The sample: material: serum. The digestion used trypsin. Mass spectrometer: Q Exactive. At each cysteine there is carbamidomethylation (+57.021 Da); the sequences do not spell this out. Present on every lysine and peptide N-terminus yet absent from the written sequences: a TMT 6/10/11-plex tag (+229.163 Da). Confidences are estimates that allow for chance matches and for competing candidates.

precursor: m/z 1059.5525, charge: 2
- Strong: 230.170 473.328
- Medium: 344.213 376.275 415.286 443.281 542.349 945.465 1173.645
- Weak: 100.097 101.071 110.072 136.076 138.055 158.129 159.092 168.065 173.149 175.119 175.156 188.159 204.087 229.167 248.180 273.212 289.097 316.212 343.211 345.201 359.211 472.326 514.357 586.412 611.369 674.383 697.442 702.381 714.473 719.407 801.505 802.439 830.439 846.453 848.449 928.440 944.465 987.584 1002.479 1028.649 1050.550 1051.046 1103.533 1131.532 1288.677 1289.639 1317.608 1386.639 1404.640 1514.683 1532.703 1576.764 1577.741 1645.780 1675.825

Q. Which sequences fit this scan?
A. NVVCQN(deam)GEWSQLPK
Confidence: firm

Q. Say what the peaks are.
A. 101.071: immonium Q, 159.092: immonium W, 230.170: whole tag, 289.097: int(CQ), 344.213: b1, 376.275: y1, 415.286: a2, 443.281: b2, 473.328: y2, 514.357: a3, 542.349: b3, 586.412: y3, 674.383: a4, 697.442: y4-NH3, 702.381: b4, 714.473: y4, 801.505: y5, 802.439: a5, 830.439: b5, 928.440: b6-NH3, 945.465: b6, 987.584: y6, 1002.479: b7, 1050.550: prec-H2O²⁺, 1051.046: prec-NH3²⁺, 1103.533: a8, 1131.532: b8, 1173.645: y8, 1288.677: y9, 1317.608: b9, 1386.639: b10-H2O, 1404.640: b10, 1514.683: b11-H2O, 1532.703: b11, 1576.764: y11, 1645.780: b12, 1675.825: y12